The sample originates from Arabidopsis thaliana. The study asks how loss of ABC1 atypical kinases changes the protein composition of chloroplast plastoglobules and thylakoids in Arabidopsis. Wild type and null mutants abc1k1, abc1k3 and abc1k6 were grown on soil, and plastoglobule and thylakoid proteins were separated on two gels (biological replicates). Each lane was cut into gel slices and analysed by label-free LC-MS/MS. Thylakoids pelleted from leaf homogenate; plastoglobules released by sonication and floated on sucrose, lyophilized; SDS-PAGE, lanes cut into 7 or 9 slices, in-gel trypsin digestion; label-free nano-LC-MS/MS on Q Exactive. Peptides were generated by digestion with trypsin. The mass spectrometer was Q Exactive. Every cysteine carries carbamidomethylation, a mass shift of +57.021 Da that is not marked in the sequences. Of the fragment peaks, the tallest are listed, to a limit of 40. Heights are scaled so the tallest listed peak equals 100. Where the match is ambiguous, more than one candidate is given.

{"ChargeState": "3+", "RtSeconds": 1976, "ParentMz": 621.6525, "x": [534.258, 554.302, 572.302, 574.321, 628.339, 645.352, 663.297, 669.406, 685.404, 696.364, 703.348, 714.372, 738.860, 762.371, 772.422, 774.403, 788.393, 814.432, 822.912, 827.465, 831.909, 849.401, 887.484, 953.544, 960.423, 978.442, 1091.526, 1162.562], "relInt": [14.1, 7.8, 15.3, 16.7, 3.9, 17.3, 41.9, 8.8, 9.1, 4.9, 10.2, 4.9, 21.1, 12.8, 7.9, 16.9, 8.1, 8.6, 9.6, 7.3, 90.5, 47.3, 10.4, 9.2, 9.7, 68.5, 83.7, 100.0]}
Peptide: TVSVADKAIESVEETER (0.99)
Mods: none
Formula: C77H131N21O32
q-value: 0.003
Observed mass: 1861.936 Da
Identified fragments: 1162.562 is y10+, 831.909 is y15++, 1091.526 is y9+, 978.442 is y8+, 849.401 is y7+, 663.297 is y5+, 738.860 is y13++, 534.258 is y4+, 762.371 is y6+, 703.348 is y12++, 960.423 is y8-H2O+, 822.912 is y15-H2O++, 788.393 is y14++, 772.422 is b8+